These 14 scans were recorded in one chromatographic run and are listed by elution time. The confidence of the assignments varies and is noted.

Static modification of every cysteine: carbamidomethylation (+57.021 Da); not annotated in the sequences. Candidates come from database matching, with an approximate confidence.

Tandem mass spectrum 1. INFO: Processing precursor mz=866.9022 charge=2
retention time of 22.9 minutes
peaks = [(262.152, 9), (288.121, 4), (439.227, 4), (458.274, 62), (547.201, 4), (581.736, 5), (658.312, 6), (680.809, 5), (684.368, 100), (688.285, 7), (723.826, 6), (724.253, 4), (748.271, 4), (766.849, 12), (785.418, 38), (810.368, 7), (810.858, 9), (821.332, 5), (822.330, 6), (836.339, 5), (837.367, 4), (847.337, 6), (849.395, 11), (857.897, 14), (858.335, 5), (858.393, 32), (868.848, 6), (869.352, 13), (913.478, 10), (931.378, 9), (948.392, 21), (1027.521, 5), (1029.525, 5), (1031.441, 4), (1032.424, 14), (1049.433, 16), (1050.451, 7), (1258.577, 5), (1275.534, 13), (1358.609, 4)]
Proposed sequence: LSSSTDDNQTPEPVSR - very high
Assignments:
262.152  y2 +SR
458.274  y4 +PV
684.368  y6 +PE
785.418  y7 +T
913.478  y8 +Q
1027.521  y9 +N
1358.609  y12 +TDD
766.849  y14++ +SS
810.368  y15++ +S
948.392  b9
1049.433  b10 +T
1275.534  b12 +PE
688.285  b7-H2O
931.378  b9-NH3
1031.441  b10-H2O
1032.424  b10-NH3
857.897  prec-H2O++
858.393  prec-NH3++

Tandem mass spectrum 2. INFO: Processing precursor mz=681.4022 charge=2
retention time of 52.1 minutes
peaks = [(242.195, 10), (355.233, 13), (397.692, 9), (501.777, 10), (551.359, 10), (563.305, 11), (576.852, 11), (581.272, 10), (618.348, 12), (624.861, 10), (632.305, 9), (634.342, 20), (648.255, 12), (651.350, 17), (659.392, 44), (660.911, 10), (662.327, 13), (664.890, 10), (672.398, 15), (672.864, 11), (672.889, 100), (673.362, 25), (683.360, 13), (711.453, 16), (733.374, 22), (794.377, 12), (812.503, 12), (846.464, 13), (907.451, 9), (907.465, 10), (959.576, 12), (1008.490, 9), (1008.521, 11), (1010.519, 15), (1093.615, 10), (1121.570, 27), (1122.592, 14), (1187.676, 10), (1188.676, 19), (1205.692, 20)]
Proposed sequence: RLNTLITFVER - very high
Assignments:
651.350  y5
1205.692  y10
711.453  b6
812.503  b7 +T
959.576  b8 +F
1187.676  b10 +VE
1188.676  y10-NH3
242.195  a2
672.398  prec-H2O++
672.889  prec-NH3++

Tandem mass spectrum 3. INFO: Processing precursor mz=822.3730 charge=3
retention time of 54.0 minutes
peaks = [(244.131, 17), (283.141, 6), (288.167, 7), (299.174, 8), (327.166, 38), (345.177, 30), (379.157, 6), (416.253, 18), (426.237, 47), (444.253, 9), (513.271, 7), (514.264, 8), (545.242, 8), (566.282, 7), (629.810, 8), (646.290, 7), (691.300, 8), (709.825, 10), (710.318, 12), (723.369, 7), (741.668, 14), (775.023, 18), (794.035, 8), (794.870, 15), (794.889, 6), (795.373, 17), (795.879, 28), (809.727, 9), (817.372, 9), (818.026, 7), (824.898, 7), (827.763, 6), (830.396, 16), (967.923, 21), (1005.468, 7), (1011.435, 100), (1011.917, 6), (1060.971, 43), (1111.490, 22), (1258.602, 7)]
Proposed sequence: SGVTVSCDAGLCPNAFHLSCANK - high
Assignments:
1258.602  y11
629.810  y11++
709.825  y12++ +C
794.870  y14++ +GL
830.396  y15++ +A
967.923  y17++ +CD
1011.435  y18++ +S
1060.971  y19++ +V
1111.490  y20++ +T
244.131  b3 +SGV
345.177  b4 +T
444.253  b5 +V
691.300  b7 +SC
327.166  b4-H2O
426.237  b5-H2O
513.271  b6-H2O
416.253  a5
283.141  PNA internal
795.373  y14++ isotope
795.879  y14++ 2nd isotope

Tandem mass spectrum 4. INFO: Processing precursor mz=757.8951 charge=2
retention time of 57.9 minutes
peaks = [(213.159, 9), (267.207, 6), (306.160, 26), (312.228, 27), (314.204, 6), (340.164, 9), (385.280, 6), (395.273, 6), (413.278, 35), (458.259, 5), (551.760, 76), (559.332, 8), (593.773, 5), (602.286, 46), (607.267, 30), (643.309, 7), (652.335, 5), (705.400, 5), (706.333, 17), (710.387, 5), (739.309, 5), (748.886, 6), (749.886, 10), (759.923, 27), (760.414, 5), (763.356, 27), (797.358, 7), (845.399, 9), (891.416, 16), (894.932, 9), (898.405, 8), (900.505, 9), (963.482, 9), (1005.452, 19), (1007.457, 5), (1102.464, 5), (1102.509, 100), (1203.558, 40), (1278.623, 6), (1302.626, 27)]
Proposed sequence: VIVTPNQGVWDMR - very high
Assignments:
306.160  y2 +MR
607.267  y4 +WD
706.333  y5 +V
763.356  y6 +G
891.416  y7 +Q
1005.452  y8 +N
1102.509  y9 +P
551.760  y9++
1203.558  y10 +T
602.286  y10++
1302.626  y11 +V
213.159  b2 +VI
312.228  b3 +V
413.278  b4 +T
593.773  y10-NH3++
643.309  y11-NH3++
385.280  a4
748.886  prec-H2O++
340.164  PNQ internal

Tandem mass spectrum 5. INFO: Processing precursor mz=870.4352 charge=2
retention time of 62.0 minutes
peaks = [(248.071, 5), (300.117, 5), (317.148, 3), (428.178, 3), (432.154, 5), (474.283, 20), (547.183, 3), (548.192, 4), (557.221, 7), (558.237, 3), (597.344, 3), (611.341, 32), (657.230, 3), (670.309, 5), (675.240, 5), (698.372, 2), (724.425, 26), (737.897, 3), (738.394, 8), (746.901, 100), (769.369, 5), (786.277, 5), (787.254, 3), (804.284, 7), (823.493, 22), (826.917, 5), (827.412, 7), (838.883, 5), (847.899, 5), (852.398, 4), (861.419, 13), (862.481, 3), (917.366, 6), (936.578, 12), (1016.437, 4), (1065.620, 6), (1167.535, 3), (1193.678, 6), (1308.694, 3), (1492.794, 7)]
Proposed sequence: SCPSDQEIVLHWIR - very high
Assignments:
474.283  y3 +WIR
611.341  y4 +H
724.425  y5 +L
823.493  y6 +V
936.578  y7 +I
1065.620  y8 +E
1193.678  y9 +Q
597.344  y9++
698.372  y11++ +SD
1492.794  y12 +P
746.901  y12++
826.917  y13++ +C
248.071  b2 +SC
432.154  b4 +PS
547.183  b5 +D
675.240  b6 +Q
804.284  b7 +E
917.366  b8 +I
1016.437  b9 +V
737.897  y12-H2O++
657.230  b6-H2O
786.277  b7-H2O
787.254  b7-NH3
861.419  prec-H2O++
300.117  PSD internal
428.178  PSDQ internal
557.221  PSDQE internal
670.309  PSDQEI internal
827.412  y13++ isotope

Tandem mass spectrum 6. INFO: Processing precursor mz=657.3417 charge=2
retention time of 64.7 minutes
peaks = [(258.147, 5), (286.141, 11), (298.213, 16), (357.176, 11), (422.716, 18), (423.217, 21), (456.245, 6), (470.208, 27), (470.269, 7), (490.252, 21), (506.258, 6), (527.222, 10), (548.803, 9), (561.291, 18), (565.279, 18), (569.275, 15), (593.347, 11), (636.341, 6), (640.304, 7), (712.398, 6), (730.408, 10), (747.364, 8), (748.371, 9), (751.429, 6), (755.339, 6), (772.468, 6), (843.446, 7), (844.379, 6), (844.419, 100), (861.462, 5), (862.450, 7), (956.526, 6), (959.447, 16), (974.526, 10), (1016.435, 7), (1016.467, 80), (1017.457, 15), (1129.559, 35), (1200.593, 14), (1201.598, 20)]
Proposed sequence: IALGDPWADVEK - very high
Assignments:
490.252  y4
561.291  y5 +A
747.364  y6 +W
844.419  y7 +P
422.716  y7++
959.447  y8 +D
1016.467  y9 +G
1129.559  y10 +L
565.279  y10++
1200.593  y11 +A
298.213  b3 +IAL
470.269  b5 +GD
258.147  y2-H2O
286.141  LGD internal
357.176  ALGD internal
470.208  DPWA internal
569.275  PWADV internal
1201.598  y11 isotope

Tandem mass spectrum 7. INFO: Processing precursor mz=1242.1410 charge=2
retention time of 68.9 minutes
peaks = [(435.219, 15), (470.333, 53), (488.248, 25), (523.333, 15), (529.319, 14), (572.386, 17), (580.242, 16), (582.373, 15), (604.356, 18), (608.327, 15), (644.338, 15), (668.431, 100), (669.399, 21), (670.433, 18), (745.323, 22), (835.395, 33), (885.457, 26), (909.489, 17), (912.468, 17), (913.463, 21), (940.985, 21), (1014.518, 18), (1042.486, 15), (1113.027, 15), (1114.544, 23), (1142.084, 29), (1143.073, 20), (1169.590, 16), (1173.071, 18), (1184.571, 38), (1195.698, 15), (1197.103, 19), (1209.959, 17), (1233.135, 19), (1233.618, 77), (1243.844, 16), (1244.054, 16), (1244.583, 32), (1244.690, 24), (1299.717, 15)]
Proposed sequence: TVYAAVGNHEAAPCNLFPTPIIK - high
Assignments:
470.333  y4
668.431  y6 +PT
1299.717  y11
1142.084  y21++
435.219  b4
913.463  b9
1042.486  b10 +E
1184.571  b12 +AA
488.248  b5-H2O
644.338  b7-H2O
885.457  a9
1233.135  prec-H2O++
1233.618  prec-NH3++

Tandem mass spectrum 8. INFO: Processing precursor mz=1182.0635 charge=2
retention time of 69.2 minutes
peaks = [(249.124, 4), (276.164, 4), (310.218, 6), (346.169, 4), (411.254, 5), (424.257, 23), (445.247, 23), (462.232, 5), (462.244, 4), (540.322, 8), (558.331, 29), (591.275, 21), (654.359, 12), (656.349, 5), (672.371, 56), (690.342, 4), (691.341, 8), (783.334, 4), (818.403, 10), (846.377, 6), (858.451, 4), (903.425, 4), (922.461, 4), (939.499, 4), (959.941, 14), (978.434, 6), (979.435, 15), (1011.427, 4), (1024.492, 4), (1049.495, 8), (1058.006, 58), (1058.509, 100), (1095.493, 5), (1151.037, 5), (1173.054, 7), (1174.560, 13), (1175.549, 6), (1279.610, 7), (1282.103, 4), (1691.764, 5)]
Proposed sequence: TFPVINPSTGEEICQVEEGTR - very high
Assignments:
276.164  y2 +TR
462.232  y4 +EG
591.275  y5 +E
690.342  y6 +V
818.403  y7 +Q
978.434  y8 +C
1691.764  y15
846.377  y15++
959.941  y17++ +IN
1058.006  y19++ +PV
249.124  b2 +TF
445.247  b4 +PV
558.331  b5 +I
672.371  b6 +N
1049.495  y19-NH3++
540.322  b5-H2O
654.359  b6-H2O
939.499  b9-H2O
1173.054  prec-H2O++
424.257  PVIN internal
1058.509  y19++ isotope

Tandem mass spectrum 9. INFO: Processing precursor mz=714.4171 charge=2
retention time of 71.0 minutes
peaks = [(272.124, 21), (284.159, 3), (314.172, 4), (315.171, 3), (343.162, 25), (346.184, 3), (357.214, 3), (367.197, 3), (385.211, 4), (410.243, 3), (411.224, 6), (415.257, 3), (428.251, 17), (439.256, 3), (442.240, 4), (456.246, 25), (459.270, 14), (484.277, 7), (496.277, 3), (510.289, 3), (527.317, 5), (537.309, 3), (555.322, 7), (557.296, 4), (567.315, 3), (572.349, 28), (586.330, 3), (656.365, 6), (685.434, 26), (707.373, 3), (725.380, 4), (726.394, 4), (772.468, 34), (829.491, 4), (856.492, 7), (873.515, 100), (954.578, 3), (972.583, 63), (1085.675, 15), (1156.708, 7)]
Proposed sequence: AAEALVTSILINGR - low; or AAEALVTSLLINGR - low
Mass alone cannot separate the I and L versions.
Assignments (first sequence):
346.184  y3 +NGR
459.270  y4 +I
572.349  y5 +L
685.434  y6 +I
772.468  y7 +S
873.515  y8 +T
972.583  y9 +V
1085.675  y10 +L
1156.708  y11 +A
272.124  b3 +AAE
343.162  b4 +A
456.246  b5 +L
555.322  b6 +V
656.365  b7 +T
442.240  y4-NH3
428.251  y8-H2O++
954.578  y9-H2O
537.309  b6-H2O
725.380  b8-H2O
527.317  a6
314.172  EAL internal
385.211  AEAL internal
415.257  TSIL internal

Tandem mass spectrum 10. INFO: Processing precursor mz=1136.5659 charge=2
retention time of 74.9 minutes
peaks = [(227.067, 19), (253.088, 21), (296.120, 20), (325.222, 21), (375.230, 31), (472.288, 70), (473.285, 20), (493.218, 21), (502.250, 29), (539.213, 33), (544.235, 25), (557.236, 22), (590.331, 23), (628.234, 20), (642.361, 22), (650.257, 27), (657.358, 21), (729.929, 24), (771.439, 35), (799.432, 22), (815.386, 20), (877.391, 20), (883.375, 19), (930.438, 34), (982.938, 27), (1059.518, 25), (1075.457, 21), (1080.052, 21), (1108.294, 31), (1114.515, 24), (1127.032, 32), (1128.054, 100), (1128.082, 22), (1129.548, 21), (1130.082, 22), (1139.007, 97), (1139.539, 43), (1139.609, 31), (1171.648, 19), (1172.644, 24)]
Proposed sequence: DHTNAQFSSLADITAIDVPTR - low
Assignments:
472.288  y4
771.439  y7 +AID
1171.648  y11
539.213  b5
650.257  b6-NH3
883.375  b8-H2O
1128.054  prec-NH3++
1172.644  y11 isotope

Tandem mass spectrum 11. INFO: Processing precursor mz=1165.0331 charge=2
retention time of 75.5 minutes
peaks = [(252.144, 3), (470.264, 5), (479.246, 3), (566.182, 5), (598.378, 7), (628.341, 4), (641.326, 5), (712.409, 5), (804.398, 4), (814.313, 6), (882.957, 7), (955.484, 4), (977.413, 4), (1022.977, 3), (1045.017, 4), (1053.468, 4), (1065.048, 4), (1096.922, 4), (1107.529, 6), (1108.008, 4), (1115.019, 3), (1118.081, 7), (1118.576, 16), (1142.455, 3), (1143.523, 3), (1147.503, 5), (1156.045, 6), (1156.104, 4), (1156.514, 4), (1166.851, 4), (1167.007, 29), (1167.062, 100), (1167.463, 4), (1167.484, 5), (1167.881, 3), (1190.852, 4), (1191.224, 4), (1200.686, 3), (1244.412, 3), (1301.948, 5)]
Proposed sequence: DGYDDFETADDFLLNKPTPR - high
Assignments:
470.264  y4
598.378  y5 +K
712.409  y6 +N
1200.686  y10
1107.529  y19++
566.182  b5
1244.412  b11
1156.045  prec-H2O++
1156.514  prec-NH3++

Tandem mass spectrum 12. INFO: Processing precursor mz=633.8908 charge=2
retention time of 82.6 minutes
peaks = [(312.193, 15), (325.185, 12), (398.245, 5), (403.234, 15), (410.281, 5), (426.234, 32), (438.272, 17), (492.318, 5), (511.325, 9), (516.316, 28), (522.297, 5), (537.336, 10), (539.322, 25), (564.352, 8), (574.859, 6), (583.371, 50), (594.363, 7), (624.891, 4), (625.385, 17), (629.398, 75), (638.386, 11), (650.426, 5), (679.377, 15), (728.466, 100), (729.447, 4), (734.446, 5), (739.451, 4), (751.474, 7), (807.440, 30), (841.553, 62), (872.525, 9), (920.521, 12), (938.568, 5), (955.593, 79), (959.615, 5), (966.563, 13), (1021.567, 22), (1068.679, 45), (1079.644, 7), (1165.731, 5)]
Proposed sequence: TPLNLVLILDR - low; or TPLNIVLILDR - low
Mass alone cannot separate the I and L versions.
Assignments (first sequence):
403.234  y3 +LDR
516.316  y4 +I
629.398  y5 +L
728.466  y6 +V
841.553  y7 +L
955.593  y8 +N
1068.679  y9 +L
1165.731  y10 +P
583.371  y10++
312.193  b3 +TPL
426.234  b4 +N
539.322  b5 +L
638.386  b6 +V
751.474  b7 +L
938.568  y8-NH3
574.859  y10-NH3++
522.297  b5-NH3
734.446  b7-NH3
511.325  a5
624.891  prec-H2O++
625.385  prec-NH3++
325.185  PLN internal
438.272  PLNL internal
650.426  PLNLVL internal

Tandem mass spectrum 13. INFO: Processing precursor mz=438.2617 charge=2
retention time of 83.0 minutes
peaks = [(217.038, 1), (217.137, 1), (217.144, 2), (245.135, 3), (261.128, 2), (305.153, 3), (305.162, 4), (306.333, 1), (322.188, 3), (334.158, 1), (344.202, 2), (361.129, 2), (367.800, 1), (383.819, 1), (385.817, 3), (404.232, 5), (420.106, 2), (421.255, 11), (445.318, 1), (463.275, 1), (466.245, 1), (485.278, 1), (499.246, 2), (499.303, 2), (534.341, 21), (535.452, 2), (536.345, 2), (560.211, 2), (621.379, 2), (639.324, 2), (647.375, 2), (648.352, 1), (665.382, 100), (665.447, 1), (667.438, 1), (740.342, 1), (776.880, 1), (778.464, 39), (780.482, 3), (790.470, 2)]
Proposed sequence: LMLPVFR - moderate; or LMPLVFR - very low
Two adjacent residues could be the other way round.
Assignments (first sequence):
322.188  y2 +FR
421.255  y3 +V
245.135  b2 +LM
305.162  y2-NH3
404.232  y3-NH3
217.137  a2

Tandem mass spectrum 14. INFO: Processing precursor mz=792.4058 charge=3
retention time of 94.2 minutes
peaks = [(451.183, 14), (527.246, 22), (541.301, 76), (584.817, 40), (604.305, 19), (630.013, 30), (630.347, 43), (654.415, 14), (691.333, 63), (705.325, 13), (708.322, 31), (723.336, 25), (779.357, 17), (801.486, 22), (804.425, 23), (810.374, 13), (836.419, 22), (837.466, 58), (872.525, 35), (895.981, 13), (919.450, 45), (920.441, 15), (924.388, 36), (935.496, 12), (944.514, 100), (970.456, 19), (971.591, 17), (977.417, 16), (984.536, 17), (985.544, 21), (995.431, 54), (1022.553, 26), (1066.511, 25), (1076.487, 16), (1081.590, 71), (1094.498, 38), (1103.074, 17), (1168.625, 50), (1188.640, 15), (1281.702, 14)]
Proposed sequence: IDSASAYTDAVISPFYDSLLVK - high
Assignments:
837.466  y7
984.536  y8 +F
1081.590  y9 +P
541.301  y9++
1168.625  y10 +S
584.817  y10++
1281.702  y11 +I
708.322  b7
924.388  b9 +TD
995.431  b10 +A
1094.498  b11 +V
527.246  b6-H2O
977.417  b10-H2O
1076.487  b11-H2O
451.183  AYTD internal
723.336  PFYDSL internal

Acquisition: The sample was sourced from Adineta vaga. Recorded for this sample: material: whole animal soluble protein extract. The peptides come from proteins digested with trypsin. The instrument used was timsTOF Pro.